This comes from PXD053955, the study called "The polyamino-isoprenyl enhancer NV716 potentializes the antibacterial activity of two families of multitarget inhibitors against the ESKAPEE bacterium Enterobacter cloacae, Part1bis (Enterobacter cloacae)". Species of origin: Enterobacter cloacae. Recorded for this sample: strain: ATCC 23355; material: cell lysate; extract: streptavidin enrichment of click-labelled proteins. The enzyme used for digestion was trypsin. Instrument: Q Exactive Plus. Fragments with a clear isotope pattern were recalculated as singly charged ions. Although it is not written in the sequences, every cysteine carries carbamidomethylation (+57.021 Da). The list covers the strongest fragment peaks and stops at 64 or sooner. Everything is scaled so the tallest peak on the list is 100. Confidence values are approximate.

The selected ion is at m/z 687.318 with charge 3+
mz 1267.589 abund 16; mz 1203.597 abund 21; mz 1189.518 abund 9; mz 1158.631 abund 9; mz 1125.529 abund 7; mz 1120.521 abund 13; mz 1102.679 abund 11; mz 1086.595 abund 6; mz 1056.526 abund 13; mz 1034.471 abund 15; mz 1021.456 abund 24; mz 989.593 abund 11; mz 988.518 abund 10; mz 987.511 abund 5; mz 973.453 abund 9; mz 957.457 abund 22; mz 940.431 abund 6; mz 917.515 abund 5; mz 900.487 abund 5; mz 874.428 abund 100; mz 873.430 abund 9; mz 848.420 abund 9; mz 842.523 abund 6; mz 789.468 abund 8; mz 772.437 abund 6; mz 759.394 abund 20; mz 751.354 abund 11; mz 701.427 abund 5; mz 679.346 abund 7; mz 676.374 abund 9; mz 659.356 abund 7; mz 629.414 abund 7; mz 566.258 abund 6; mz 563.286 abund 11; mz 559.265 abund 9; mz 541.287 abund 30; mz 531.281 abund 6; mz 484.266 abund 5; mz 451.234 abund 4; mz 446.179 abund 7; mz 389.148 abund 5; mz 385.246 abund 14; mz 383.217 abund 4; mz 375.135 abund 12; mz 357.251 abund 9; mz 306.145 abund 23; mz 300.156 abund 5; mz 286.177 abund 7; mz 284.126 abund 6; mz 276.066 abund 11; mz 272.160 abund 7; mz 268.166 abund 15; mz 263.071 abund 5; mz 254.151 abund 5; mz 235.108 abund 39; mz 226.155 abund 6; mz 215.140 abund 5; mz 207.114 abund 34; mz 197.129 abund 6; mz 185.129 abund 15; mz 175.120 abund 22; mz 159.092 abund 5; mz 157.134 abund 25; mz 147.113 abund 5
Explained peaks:
- y1, 175.120
- y3, 383.217
- y4, 484.266
- y5, 541.287
- y7, 759.394
- y8, 874.428
- y9, 1021.456
- y10, 1120.521
- y11, 1267.589
- b2, 235.108
- b3, 306.145
- b8, 940.431
- y9-64, 957.457
- y10-64, 1056.526
- y11-64, 1203.597
- a2, 207.114
- internal-AL-28, 157.134
- internal-AL, 185.129
- internal-M[Oxidation]D, 263.071
- internal-CD, 276.066
- internal-CDV, 375.135
- internal-LCD, 389.148
Candidates, best first:
1) YAALCDVFVM[Oxidation]DAFGTAHR [near certain, 99%]
Modifications: oxidation on M10
Chemical formula: C91H134N24O27S2
Theoretical neutral mass: 2058.9292 Da
Matched intensity: 59%
Bonds covered: 11 of 17
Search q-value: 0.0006
Protein match: Phosphoglycerate kinase (pgk, A0A6S5JWX2)
Position in protein: 129-146
Species: Enterobacter cloacae
Measured neutral mass: 2058.932 Da
Residues whose order the peaks leave open: Y1-A2, L4-V7, A12-F13, A16-H17